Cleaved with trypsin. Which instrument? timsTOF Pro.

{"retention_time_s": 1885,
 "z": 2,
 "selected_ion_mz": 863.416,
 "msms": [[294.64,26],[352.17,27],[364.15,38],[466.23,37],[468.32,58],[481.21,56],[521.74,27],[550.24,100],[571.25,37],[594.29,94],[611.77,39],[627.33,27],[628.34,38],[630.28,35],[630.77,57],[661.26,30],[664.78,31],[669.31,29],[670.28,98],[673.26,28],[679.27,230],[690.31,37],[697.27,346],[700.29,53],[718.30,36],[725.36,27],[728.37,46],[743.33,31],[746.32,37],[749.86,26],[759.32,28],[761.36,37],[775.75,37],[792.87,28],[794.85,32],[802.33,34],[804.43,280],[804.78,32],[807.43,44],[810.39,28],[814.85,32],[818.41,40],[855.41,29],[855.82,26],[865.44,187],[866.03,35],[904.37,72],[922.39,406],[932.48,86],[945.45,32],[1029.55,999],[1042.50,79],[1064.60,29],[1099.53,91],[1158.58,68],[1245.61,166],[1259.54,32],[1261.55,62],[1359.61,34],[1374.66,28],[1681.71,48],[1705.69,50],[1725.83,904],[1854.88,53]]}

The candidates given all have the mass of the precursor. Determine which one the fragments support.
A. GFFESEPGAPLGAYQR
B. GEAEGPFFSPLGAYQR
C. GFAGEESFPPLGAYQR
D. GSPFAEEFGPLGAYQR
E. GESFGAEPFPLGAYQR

A. Per candidate, the matched b and y ions number 13 for A, 4 for B, 5 for C, 5 for D and 4 for E.

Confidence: almost certain
Interpreted peaks:
mz,ion
466.23,y3
594.29,y5
804.43,y7
932.48,y9
1029.55,y10
1158.58,y11
1245.61,y12
1374.66,y13
761.36,y14 2+
352.17,b3
481.21,b4
697.27,b6
922.39,b9
550.24,b5-H2O
679.27,b6-H2O
904.37,b9-H2O
364.15,int FES